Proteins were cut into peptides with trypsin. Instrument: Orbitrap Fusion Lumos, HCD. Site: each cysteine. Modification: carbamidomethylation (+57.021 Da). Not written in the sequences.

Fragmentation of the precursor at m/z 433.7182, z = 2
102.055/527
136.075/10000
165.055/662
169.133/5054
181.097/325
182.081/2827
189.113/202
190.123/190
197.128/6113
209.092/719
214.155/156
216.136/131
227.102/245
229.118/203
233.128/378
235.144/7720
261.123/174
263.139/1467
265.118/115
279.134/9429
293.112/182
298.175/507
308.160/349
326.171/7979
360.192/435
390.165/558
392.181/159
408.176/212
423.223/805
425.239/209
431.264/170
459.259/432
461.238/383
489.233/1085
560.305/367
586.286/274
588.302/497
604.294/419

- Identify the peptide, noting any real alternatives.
  YVPVEPY [secure]

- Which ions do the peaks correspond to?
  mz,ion
102.06,immonium E
136.08,immonium Y
169.13,VP-CO internal
182.08,y1
197.13,VP internal
209.09,EP-H2O internal
227.10,EP internal
229.12,VE internal
235.14,a2
261.12,y2-H2O
263.14,b2
279.13,y2
308.16,PVE-H2O internal
326.17,PVE internal
360.19,b3
390.17,y3-H2O
408.18,y3
423.22,PVEP internal
425.24,VPVE internal
431.26,a4
459.26,b4
489.23,y4-H2O
560.31,a5
586.29,y5-H2O
588.30,b5
604.29,y5

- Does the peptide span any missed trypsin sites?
  Zero.

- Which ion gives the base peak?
  Ion immonium Y is the peak at m/z 136.075: the immonium ion of tyrosine.